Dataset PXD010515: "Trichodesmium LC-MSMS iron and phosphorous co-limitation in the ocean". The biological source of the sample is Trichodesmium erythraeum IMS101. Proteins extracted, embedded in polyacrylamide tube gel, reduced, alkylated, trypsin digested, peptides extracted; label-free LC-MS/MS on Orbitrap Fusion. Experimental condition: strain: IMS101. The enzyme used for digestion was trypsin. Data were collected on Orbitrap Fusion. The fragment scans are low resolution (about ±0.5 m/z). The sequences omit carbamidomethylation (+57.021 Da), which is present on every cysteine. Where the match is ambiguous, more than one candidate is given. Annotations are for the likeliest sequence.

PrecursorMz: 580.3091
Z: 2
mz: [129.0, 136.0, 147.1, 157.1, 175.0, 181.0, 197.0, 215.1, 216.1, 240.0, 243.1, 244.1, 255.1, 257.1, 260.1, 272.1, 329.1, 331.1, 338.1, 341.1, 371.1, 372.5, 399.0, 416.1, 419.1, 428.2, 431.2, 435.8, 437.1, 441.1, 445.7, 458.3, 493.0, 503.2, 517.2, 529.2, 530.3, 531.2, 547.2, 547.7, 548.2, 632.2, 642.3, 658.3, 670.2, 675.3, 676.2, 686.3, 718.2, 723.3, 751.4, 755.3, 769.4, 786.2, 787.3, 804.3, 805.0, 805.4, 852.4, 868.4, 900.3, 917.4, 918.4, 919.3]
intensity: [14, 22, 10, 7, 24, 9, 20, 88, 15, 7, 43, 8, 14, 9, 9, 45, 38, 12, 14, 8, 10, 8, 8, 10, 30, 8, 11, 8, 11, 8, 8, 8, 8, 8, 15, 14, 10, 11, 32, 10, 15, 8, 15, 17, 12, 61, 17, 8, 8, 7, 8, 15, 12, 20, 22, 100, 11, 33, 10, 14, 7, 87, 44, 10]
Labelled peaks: 175.0 (y1), 272.1 (y2), 419.1 (y3), 547.2 (y4), 675.3 (y5), 804.3 (y6), 917.4 (y7), 243.1 (b2), 157.1 (y1-H2O), 255.1 (y2-NH3), 658.3 (y5-NH3), 787.3 (y6-NH3), 900.3 (y7-NH3), 723.3 (b6-H2O), 215.1 (a2), 338.1 (b3-H2O or y5++), 676.2 (y5 13C), 918.4 (y7 13C)
Peptide call: EILEQQFPR, probability 99%
Modified residues: none
Intensity explained: 54%
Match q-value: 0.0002
Source protein: Orc1-like AAA ATPase domain-containing protein (Tery_0152, Q11A27)
Taxon: Trichodesmium erythraeum
Stretches of unproven order: E1-I2